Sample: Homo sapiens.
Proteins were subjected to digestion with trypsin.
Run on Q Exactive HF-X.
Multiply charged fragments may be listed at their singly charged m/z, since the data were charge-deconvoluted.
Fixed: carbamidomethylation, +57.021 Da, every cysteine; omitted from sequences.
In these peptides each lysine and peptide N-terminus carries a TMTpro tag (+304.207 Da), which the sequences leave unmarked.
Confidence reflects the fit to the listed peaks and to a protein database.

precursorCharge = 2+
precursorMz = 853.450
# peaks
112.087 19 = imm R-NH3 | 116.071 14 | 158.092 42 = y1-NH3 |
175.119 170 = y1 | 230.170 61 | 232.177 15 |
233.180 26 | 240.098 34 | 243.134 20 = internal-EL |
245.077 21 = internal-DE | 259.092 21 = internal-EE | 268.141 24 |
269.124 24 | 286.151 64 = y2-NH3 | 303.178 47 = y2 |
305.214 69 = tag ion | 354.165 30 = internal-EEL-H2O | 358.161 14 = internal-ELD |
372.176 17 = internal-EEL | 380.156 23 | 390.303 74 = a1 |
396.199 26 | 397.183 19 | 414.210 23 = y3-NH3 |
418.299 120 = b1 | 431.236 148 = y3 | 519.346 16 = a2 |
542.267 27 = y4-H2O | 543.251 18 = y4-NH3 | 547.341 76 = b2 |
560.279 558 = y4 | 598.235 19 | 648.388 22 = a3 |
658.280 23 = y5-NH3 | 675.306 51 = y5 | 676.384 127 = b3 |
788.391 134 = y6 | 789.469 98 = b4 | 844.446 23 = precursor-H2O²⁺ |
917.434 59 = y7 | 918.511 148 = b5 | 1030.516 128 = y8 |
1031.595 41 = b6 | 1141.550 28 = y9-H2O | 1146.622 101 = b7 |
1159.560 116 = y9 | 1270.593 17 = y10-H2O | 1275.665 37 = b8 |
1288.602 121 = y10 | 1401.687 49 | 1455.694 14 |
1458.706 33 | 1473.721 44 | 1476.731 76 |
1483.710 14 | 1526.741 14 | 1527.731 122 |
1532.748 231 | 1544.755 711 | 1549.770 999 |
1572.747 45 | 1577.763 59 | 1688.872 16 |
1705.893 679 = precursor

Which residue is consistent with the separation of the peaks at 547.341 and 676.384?
Between the peaks lies a gap of 129.043, matching glutamate (E), for which the residue mass is 129.043.

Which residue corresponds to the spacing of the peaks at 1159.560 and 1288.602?
Measured gap 129.042 versus residue mass 129.043: a match to glutamate (E).

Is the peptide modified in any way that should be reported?
None to report.

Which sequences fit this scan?
1) LEELELDEQQR | 0.99

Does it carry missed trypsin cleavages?
No missed sites.

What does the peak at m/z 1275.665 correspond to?
The peak at m/z 1275.665 is b8: the first 8 residues (LEELELDE), charge 1+.

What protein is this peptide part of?
Dual specificity mitogen-activated protein kinase kinase 1 (MAP2K1, Q02750), residues 37 to 47.

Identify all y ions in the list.
y1, y2, y3, y4, y5, y6, y7, y8, y9 and y10.